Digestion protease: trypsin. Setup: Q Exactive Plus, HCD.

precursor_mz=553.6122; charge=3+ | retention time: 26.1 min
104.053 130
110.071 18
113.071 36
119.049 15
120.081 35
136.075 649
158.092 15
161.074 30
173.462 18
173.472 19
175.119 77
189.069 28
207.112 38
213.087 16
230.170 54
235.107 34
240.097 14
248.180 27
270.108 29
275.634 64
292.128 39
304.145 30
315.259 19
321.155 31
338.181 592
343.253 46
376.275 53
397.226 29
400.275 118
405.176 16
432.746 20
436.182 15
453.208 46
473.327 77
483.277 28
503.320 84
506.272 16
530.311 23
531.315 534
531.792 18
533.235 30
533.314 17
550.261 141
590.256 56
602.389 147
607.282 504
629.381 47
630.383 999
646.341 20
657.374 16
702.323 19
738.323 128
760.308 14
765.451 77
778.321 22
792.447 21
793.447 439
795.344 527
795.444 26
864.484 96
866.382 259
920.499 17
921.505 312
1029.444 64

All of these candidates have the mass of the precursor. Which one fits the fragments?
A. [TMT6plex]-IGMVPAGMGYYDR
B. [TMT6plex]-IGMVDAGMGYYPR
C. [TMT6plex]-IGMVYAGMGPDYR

C, peptide [TMT6plex]-IGMVYAGMGPDYR.

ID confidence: 99%
Marked peaks: y1 (175.119); y2 (338.181); y3 (453.208); y4 (550.261); y4(2+) (275.634); y5 (607.282); y5(2+) (304.145); y6 (738.323); y7 (795.344); y8 (866.382); y9 (1029.444); b1 (343.253); b2 (400.275); b3 (531.315); b4 (630.383); b5 (793.447); b6 (864.484); b7 (921.505); y1-NH3 (158.092); y2-NH3 (321.155); y3-NH3 (436.182); y4-NH3 (533.235); y5-NH3 (590.256); y7-NH3 (778.321); a1 (315.259); a3 (503.320); a4 (602.389); a5 (765.451); internal GM-CO (161.074); internal GM (189.069); internal YA-CO (207.112); internal PD (213.087); internal YA (235.107); internal GPD (270.108); internal YAG (292.128); imm(M) (104.053); imm(Y) (136.075); cleaved tag (230.170)